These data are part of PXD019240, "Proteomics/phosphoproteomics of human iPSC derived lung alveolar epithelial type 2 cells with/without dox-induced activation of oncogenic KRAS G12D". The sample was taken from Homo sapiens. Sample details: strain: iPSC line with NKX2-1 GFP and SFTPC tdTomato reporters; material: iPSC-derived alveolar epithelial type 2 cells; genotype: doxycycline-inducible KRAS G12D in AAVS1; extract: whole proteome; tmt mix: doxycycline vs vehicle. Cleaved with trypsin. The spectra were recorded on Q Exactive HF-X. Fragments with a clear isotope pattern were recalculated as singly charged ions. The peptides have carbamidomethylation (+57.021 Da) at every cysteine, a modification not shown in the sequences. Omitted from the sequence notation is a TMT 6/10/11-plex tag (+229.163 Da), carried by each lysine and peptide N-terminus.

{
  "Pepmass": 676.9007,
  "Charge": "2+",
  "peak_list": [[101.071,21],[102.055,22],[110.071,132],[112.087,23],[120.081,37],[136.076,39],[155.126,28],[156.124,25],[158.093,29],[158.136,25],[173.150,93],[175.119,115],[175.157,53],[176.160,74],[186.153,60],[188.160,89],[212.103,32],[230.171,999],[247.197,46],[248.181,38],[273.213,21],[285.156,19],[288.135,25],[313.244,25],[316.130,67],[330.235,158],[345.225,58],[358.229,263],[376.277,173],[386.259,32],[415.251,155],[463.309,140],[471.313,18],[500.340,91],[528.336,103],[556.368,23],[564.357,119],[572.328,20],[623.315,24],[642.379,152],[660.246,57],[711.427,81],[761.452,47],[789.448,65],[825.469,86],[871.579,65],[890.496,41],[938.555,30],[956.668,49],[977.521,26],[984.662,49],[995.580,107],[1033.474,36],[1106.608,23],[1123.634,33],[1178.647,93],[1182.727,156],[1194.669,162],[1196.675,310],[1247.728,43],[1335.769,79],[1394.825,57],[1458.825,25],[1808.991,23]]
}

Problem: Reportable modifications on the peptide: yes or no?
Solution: No.

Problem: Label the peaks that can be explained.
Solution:
376.277  y1 +K
463.309  y2 +S
564.357  y3 +T
711.427  y4 +F
825.469  y5 +N
938.555  y6 +L
995.580  y7 +G
358.229  b1 +Q
415.251  b2 +G
528.336  b3 +L
642.379  b4 +N
789.448  b5 +F
890.496  b6 +T
977.521  b7 +S
330.235  a1
500.340  a3
761.452  a5
285.156  internal-GLN
101.071  immonium Q
120.081  immonium F
230.171  cleaved tag

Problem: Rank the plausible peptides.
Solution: {"QGLNFTSK": "confident, 99%"}

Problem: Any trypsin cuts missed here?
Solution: No.

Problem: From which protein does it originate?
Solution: RNA-binding protein 34 (RBM34, P42696), residues 385 to 392.